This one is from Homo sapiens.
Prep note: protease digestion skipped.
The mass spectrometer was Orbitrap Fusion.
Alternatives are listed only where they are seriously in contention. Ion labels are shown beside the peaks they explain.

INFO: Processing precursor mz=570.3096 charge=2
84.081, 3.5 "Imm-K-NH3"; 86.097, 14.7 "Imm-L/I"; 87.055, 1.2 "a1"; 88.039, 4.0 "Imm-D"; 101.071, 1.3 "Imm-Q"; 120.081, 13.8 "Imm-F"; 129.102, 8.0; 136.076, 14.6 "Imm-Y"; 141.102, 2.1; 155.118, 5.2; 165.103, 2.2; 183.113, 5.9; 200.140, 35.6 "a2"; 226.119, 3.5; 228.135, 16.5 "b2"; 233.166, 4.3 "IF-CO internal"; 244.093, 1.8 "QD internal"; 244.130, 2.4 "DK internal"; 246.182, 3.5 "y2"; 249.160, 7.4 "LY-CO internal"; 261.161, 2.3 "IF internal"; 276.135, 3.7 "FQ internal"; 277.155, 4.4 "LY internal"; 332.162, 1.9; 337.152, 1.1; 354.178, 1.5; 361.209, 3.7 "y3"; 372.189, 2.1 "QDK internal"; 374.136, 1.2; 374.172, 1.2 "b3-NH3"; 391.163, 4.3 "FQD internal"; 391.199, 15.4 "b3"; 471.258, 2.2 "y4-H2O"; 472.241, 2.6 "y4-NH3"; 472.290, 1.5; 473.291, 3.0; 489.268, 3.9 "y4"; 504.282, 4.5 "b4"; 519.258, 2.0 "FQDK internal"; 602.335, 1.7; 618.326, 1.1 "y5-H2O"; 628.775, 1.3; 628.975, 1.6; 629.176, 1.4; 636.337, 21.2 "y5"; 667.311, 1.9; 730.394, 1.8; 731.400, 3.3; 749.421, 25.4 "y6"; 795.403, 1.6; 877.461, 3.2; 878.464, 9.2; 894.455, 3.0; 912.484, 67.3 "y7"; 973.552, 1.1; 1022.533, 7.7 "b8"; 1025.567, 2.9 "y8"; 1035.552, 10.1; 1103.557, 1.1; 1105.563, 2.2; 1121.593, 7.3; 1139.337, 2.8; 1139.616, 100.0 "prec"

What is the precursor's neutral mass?
That works out to 1138.605 Da: (m/z − 1.00728) × 2.

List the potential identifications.
NLYIFQDKV
Probability: 99%